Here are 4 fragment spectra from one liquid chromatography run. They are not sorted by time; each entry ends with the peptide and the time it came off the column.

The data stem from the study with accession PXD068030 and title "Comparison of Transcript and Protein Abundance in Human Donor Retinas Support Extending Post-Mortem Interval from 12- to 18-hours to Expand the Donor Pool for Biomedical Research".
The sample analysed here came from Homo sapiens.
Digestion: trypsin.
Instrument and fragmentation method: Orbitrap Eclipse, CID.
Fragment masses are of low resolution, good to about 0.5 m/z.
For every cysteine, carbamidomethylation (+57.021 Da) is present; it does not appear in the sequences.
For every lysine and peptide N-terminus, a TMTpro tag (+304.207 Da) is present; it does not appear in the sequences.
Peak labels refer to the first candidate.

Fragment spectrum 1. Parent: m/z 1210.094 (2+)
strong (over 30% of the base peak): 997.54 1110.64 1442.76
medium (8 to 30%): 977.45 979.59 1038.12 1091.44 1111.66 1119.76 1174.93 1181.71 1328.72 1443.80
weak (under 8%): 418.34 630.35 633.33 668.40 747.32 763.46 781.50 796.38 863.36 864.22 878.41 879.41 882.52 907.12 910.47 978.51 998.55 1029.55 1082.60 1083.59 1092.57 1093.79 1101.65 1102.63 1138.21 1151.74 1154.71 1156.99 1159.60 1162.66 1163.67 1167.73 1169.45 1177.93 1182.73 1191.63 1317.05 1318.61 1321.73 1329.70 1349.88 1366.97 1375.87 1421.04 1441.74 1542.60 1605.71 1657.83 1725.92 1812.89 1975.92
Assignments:
y8	977.45
y9 +N	1091.44
y11 +NL	1318.61
y13 +TW	1605.71
b1 +I	418.34
b3 +PD	630.35
b7	1101.65
b9 +NL	1328.72
b10 +N	1442.76
b13 +PDA	1725.92
b14 +S	1812.89
b15 +Y	1975.92
y6-H2O	747.32
y7-NH3	863.36
b5-H2O	796.38
y8 13C	978.51
y9 13C	1092.57
b7 13C	1102.63
b9 13C	1329.70
b10 13C	1443.80
Shortlist: {"IPDPSTWNLNPDASYVYY": 0.99}
tR = 102.8 min

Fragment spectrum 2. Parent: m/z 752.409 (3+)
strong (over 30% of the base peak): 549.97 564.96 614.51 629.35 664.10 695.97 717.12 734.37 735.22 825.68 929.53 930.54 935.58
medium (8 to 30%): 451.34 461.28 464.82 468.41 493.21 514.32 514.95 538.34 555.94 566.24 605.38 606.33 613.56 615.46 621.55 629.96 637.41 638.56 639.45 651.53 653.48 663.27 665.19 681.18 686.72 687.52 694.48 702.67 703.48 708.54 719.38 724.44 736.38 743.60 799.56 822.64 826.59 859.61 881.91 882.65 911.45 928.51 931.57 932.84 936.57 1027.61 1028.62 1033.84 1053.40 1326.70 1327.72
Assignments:
y5	493.21
y6 +I	606.33
y7 +I	719.38
y9 +PI	929.53
b3 +FLE	694.48
b5 +AG	822.64
b6 +I	935.58
b7^2 +Y	549.97
b8^2 +E	614.51
b9 +V	1326.70
b9^2	664.10
b12^2 +PII	825.68
b14^2 +IT	932.84
b16^2 +DS	1033.84
y9 13C	930.54
b6 13C	936.57
b9 13C	1327.72
Shortlist: {"FLEAGIYEVPIIITDSGN": 0.99}
tR = 115.6 min

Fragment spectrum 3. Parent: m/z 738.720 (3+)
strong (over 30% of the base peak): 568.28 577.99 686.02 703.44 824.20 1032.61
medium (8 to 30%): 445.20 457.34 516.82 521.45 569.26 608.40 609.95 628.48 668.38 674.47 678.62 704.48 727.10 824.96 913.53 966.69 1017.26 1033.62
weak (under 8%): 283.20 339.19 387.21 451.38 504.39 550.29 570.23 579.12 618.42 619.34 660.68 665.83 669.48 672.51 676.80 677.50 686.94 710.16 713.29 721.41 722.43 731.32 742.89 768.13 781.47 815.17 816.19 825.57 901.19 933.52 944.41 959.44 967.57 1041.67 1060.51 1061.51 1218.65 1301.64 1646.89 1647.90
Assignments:
y2 +TY	283.20
y5 +PGM	568.28
y6 +Y	731.32
y8 +DL	959.44
y9 +T	1060.51
y11 +QL	1301.64
b2 +AQ	504.39
b4 +AQ	703.44
b6 +PI	913.53
b6^2	457.34
b7 +Q	1041.67
b7^2	521.45
b8^2 +L	577.99
b9^2 +T	628.48
b10^2 +D	686.02
b12 +LY	1646.89
b12^2	824.20
b14^2 +PG	901.19
b15^2 +M	966.69
b16^2 +T	1017.26
y5-H2O	550.29
y6-H2O	713.29
b12-H2O^2	815.17
y5 13C	569.26
b4 13C	704.48
y9 13C	1061.51
b12 13C	1647.90
Shortlist: {"AQAQPIQLTDLYPGMTY": 0.99}
tR = 93.0 min

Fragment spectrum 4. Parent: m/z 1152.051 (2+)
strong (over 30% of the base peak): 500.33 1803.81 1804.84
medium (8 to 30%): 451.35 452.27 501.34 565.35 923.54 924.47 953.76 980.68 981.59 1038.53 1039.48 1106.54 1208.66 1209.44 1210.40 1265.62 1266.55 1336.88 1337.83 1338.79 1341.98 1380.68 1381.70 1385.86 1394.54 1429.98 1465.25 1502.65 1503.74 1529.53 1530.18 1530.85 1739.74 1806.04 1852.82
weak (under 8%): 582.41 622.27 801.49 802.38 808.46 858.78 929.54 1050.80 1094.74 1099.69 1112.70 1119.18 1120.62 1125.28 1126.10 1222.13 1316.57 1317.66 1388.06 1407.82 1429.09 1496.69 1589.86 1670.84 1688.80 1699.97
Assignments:
y4	500.33
y7 +SVD	801.49
y10 +DYW	1265.62
y11 +D	1380.68
b1 +F	452.27
b2 +L	565.35
b3 +G	622.27
b4 +W	808.46
b5 +D	923.54
b6 +D	1038.53
b8 +DY	1316.57
b9 +W	1502.65
b10 +S	1589.86
b11 +V	1688.80
b12 +D	1803.81
b11-H2O	1670.84
y4 13C	501.34
b5 13C	924.47
b6 13C	1039.48
y10 13C	1266.55
b8 13C	1317.66
Shortlist: {"FLGWDDDYWSVDPLDR": 0.99}
tR = 103.2 min